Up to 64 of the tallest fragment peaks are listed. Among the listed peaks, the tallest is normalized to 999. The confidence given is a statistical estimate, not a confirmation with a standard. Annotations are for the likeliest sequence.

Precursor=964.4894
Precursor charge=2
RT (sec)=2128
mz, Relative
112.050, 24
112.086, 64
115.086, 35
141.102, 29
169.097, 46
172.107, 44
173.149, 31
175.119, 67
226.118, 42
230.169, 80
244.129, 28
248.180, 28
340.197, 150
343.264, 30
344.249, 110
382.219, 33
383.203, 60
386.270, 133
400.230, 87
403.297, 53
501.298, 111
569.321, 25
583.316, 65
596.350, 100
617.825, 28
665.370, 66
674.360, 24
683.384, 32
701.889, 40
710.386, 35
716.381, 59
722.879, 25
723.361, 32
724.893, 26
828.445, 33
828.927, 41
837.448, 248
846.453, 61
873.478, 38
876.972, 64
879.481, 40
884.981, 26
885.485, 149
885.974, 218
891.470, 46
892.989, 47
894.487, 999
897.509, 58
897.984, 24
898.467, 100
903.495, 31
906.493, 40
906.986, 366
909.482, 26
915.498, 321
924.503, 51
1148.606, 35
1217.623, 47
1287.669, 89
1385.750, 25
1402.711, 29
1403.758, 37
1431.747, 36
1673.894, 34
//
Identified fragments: 175.12 y1; 400.23 y4; 596.35 y6; 386.27 b1; 501.30 b2; 583.32 b9²⁺; 382.22 y4-H2O; 383.20 y4-NH3; 665.37 y7-H3PO4; 891.47 y9-H3PO4; 1148.61 b9-NH3; 617.83 b10-H3PO4²⁺; 828.45 b15-H3PO4²⁺; 915.50 p-H3PO4²⁺; 226.12 int(PAG); 112.09 imm(R-NH3); 230.17 intact tag
Likeliest peptide: (+229.16)-RDAGGPRPES(+79.97)PVPAGR
Match confidence: very likely, 90%
Mass error: +0.7 ppm
From protein: Phosphatidylserine synthase 2 (PTDSS2, Q9BVG9)

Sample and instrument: organism=Homo sapiens. The sample: strain: HuCCT1; material: biliary tract cancer cells; extract: IMAC phosphopeptide enrichment. The peptides come from proteins digested with trypsin. The mass spectrometer was Q Exactive.